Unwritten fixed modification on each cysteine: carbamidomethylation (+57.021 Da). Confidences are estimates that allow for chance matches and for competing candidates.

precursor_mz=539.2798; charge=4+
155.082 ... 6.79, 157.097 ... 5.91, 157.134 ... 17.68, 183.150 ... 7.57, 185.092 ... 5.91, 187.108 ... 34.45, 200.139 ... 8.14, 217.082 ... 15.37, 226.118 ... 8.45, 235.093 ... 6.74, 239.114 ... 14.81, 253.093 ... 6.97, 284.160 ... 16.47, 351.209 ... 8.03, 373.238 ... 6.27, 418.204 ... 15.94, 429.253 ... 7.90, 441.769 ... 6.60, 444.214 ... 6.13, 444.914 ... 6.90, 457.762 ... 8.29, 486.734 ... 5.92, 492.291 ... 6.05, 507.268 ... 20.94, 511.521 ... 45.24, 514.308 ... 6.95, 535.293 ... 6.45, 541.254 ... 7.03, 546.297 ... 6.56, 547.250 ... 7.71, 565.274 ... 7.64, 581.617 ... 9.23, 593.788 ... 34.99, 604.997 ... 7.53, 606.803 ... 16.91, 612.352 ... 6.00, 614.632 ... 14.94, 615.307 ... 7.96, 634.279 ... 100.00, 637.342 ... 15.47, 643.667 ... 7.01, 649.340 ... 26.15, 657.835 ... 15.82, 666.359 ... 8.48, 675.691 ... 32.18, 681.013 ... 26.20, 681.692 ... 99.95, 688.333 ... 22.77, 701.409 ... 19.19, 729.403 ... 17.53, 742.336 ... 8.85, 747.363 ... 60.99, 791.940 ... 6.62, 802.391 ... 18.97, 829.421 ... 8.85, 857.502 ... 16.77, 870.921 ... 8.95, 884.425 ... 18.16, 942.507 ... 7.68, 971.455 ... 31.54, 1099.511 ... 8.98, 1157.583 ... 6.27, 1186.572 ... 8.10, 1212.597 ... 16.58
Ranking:
1. IAKTHDLYIQSHISENRE: 99%
Modifications: none | Calculated mass: 2153.0865 Da | Mass error: +1.7 ppm | Explained intensity: 43% | Cleavages seen: 14 of 17 | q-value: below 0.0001 | From protein: Guanine deaminase (Gda, Q9R111) | Position in protein: 229-246 | Order not shown by the fragments: A2-K3, N16-E18
Interpreted peaks: 634.279 = y5+, 747.363 = y6+, 971.455 = y8+, 681.013 = y17+++, 688.333 = y11++, 802.391 = y13++, 884.425 = y7+, 157.134 = a2+, 606.803 = y10++, 1212.597 = y10+, 418.204 = y3+, 217.082 = internal-SE, 614.632 = y15+++, 239.114 = internal-TH, 1099.511 = y9+, 870.921 = y14++, 666.359 = b6+, 200.139 = internal-AK, 547.250 = y4+, 942.507 = b8+, 541.254 = y9-H2O++, 253.093 = internal-HD

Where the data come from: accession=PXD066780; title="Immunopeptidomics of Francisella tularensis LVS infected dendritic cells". Measurement was carried out with no protease digestion. The experiment used Q Exactive as its mass spectrometer.